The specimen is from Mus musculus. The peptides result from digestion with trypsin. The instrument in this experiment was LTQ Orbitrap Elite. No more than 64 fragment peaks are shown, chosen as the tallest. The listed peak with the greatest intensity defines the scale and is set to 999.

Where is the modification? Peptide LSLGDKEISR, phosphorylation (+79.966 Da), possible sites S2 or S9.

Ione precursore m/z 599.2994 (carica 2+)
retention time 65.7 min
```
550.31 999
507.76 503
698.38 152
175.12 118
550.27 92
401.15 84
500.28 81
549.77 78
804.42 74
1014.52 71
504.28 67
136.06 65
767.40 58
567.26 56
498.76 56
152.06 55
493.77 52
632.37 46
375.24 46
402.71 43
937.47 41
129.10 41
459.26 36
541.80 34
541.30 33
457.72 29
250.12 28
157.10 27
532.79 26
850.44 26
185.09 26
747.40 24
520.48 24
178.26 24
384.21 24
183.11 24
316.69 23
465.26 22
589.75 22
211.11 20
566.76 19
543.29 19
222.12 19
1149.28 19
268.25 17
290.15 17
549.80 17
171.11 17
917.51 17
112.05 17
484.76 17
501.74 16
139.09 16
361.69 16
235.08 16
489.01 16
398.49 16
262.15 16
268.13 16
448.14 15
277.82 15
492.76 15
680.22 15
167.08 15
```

The site is S2, that is, LS(+79.97)LGDKEISR. Ion(s) y4 at 504.28, y5 at 632.37 and y7 at 804.42: match for S2, no match for S9.

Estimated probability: 0.99
Labelled peaks: 171.11 [LG internal]; 175.12 [y1]; 183.11 [b2-H3PO4]; 262.15 [y2]; 316.69 [y5++]; 375.24 [y3]; 402.71 [y7++]; 459.26 [y8++]; 493.77 [y9-H3PO4++]; 504.28 [y4]; 550.31 [parent-H3PO4++]; 632.37 [y5]; 747.40 [y6]; 804.42 [y7]; 917.51 [y8]